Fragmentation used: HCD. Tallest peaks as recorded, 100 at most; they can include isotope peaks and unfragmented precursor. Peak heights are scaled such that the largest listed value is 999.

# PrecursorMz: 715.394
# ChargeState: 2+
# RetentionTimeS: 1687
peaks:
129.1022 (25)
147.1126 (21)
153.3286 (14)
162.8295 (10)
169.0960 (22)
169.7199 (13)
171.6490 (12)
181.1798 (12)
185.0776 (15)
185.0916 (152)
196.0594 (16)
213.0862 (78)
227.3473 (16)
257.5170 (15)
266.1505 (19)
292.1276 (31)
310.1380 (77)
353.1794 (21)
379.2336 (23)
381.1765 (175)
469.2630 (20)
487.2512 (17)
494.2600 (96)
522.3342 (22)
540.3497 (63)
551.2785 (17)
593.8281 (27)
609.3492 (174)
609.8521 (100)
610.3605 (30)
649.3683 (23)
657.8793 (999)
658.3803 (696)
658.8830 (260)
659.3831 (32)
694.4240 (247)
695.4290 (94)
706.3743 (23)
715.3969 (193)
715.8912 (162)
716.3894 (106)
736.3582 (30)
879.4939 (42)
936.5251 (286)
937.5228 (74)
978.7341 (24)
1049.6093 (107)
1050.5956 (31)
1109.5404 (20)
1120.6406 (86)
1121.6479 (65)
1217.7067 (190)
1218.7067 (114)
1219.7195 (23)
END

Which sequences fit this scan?
DPPAIGGQPGPPAKK
Est. probability: 99%
Other contenders: none close

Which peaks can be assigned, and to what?
147.1126 [y1], 540.3497 [y5], 694.4240 [y7], 936.5251 [y10], 1049.6093 [y11], 1120.6406 [y12], 1217.7067 [y13], 609.3492 [y13^2], 657.8793 [y14^2], 213.0862 [b2], 310.1380 [b3], 381.1765 [b4], 494.2600 [b5], 551.2785 [b6], 736.3582 [b8], 129.1022 [y1-H2O], 649.3683 [y14-NH3^2], 292.1276 [b3-H2O], 185.0916 [a2], 353.1794 [a4], 715.3969 [parent^2], 169.0960 [int. PA], 266.1505 [int. PPA], 379.2336 [int. PPAI], 609.8521 [y13^2 13C], 658.3803 [y14^2 13C], 658.8830 [y14^2 13C2], 659.3831 [y14^2 13C3], 695.4290 [y7 13C], 937.5228 [y10 13C], 1121.6479 [y12 13C], 1218.7067 [y13 13C], 1219.7195 [y13 13C2]

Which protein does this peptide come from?
Protein Daple (CCDC88C, Q9P219), residues 1705 to 1719.

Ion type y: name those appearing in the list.
y1, y5, y7, y10, y11, y12, y13 and y14.

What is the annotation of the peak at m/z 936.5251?
Assignment for m/z 936.5251: y10, i.e. the last 10 residues (GGQPGPPAKK), charge 1+.